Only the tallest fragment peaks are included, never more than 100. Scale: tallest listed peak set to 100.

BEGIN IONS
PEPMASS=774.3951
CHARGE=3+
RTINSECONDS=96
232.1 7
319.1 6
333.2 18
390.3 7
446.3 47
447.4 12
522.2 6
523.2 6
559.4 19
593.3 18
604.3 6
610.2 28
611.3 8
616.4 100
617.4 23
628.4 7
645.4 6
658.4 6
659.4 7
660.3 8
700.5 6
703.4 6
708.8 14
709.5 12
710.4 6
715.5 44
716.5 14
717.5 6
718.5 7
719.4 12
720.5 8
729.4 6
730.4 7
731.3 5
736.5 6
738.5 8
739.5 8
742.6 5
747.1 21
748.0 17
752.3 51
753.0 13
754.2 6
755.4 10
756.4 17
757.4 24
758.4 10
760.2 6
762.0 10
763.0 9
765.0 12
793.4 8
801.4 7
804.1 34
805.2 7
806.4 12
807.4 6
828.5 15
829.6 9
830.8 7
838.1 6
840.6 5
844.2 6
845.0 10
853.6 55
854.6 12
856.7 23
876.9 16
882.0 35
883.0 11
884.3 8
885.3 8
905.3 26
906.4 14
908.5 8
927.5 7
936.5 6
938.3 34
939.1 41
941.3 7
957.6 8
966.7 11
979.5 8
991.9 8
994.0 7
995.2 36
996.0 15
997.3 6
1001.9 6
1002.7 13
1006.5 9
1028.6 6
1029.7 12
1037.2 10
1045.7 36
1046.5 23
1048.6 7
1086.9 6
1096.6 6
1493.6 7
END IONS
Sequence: NGFAGYPVVTEDNELVGIITGR
Est. probability: 0.99
Mods: none
Precursor error: -2.8 ppm
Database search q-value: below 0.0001
Assignments:
m/z 616.4: y6
m/z 853.6: b16++
m/z 446.3: y4
m/z 715.5: y7
m/z 995.2: b19++
m/z 1045.7: b20++
m/z 882.0: b17++
m/z 804.1: b15++
m/z 938.3: y17++ or b18++
m/z 610.2: b6
m/z 617.4: y6 isotope
m/z 856.7: y16++
m/z 559.4: y5
m/z 333.2: y3
m/z 828.5: y8
m/z 708.8: y13++
m/z 716.5: y7 isotope
m/z 447.4: y4 isotope
m/z 806.4: b8
m/z 966.7: y18++
m/z 1006.5: b10
m/z 829.6: y8 isotope
m/z 738.5: b14-H2O++
m/z 611.3: b6 isotope
m/z 957.6: y9
m/z 1493.6: b14
m/z 390.3: b4
m/z 232.1: y2
m/z 658.4: y12++
m/z 319.1: b3
m/z 807.4: b8 isotope

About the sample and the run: For digestion, trypsin was used. Tandem mass spectra were obtained on LTQ Orbitrap Velos. Low-resolution MS/MS; allow 0.5 m/z on fragment masses.